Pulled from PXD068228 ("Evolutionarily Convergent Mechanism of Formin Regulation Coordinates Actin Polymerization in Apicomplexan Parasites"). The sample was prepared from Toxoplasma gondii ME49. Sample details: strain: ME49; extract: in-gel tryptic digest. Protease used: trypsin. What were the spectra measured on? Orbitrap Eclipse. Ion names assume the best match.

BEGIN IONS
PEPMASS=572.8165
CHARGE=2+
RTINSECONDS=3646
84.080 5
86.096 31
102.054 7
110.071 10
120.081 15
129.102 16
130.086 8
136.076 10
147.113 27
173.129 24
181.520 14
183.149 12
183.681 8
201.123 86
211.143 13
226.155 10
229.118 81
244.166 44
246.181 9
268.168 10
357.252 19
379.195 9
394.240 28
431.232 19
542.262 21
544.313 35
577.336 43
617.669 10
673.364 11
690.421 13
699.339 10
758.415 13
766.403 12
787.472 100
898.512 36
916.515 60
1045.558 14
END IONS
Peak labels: Imm-K-NH3 84.080, Imm-L/I 86.096, Imm-E 102.054, y1-H2O 129.102, y1-NH3 130.086, Imm-Y 136.076, y1 147.113, internal PI-CO 183.149, a2 201.123, internal PI 211.143, y2-H2O 226.155, b2 229.118, y2 244.166, internal PIG 268.168, y3 357.252, y7^2 394.240, internal PIGY 431.232, internal PIGYL 544.313, y5 577.336, y6 690.421, y7 787.472, y8-H2O 898.512, y8 916.515, y9 1045.558
First choice: VEEPIGYLPK, 99%
Mods: none
Formula: C54H85N11O16
Precursor mass error: +0.8 ppm
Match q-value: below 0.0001
Protein: Selenide, water dikinase (TGME49_280560, A0A125YUJ3)
Position in protein: 1011-1020
Organism: Toxoplasma gondii
Order not fixed by the main ion series: G6-Y7